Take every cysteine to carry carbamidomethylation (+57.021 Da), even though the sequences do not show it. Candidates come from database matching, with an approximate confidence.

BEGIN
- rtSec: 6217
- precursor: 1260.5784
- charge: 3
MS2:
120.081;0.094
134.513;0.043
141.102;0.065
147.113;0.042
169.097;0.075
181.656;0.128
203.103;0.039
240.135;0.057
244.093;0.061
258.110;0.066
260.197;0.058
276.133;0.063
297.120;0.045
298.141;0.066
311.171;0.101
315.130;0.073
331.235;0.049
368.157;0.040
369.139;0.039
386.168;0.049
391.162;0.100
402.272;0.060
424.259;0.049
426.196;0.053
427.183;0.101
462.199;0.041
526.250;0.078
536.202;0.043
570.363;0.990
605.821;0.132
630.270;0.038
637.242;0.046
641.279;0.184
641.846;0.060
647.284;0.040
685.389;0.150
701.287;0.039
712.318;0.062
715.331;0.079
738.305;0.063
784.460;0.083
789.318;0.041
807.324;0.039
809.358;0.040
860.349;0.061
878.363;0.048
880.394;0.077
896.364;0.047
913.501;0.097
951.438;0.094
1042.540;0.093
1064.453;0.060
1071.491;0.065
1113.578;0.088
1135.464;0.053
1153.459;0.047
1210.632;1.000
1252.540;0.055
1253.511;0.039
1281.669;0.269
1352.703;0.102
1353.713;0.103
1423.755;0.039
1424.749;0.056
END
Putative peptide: TTFDGDTSAGEAVDLTEANAFQDAAAPAEEVDPAAALK - probable
PTMs: none
Error: -5.3 ppm
Intensity explained: 82%
Bonds covered: 20 of 37
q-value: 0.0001
Protein match: Transcription termination/antitermination protein NusG (nusG, P9WIU9)
Protein positions: 2-39
Stretches of unproven order: F3-D6, S8-A9, G10-A12, D14-D23, P33-A34
Ions assigned: 147.113: y1 | 260.197: y2 | 331.235: y3 | 402.272: y4 | 570.363: y6 | 685.389: y7 | 784.460: y8 | 913.501: y9 | 1042.540: y10 | 1113.578: y11 | 1210.632: y12 | 605.821: y12++ | 1281.669: y13 | 1352.703: y14 | 1423.755: y15 | 203.103: b2 | 637.242: b6 | 738.305: b7 | 896.364: b9 | 1153.459: b12 | 1252.540: b13 | 807.324: b8-H2O | 878.363: b9-H2O | 1135.464: b12-H2O | 141.102: int AP-CO | 169.097: int AP | 240.135: int AAP | 244.093: int QD | 258.110: int AGE | 276.133: int FQ | 297.120: int EAN-H2O | 298.141: int PAE | 311.171: int AAAP | 315.130: int EAN | 386.168: int EANA | 391.162: int FQD | 424.259: int PAAAL | 427.183: int PAEE | 462.199: int AFQD | 526.250: int PAEEV | 641.279: int PAEEVD | 120.081: immonium F | 1353.713: y14 iso1 | 1424.749: y15 iso1

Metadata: Origin (species): Mycobacterium tuberculosis H37Rv. Digest: trypsin. The mass spectrometer used for acquisition was Orbitrap Eclipse.